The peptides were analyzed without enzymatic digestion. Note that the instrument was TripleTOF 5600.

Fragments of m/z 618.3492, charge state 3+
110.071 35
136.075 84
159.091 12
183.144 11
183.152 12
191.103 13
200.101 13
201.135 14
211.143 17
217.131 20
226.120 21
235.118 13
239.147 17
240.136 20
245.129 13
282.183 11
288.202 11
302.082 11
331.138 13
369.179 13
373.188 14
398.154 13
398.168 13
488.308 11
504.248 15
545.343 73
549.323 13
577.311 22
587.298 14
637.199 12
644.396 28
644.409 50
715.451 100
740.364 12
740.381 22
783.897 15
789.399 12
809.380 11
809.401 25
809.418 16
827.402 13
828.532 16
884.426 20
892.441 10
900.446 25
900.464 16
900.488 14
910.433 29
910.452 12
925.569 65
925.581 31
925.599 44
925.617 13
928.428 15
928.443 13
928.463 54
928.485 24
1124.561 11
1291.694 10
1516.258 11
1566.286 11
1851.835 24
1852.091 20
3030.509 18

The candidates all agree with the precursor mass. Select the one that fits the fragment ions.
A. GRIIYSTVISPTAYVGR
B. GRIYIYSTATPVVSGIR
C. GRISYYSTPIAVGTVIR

It's C: GRISYYSTPIAVGTVIR. b and y ions matched to peaks: 0 for A, 1 for B and 11 for C.

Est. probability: 0.99
Matched peaks: imm Y (136.075); int(PIA) (282.183); y2 (288.202); y4 (488.308); b9-H2O^2 (504.248); y5 (545.343); b5 (577.311); y6 (644.409); y7 (715.451); b6 (740.381); b7-H2O (809.401); b7 (827.402); y8 (828.532); a8 (900.464); b8-H2O (910.433); y9 (925.581); b8 (928.443); b12-NH3 (1291.694)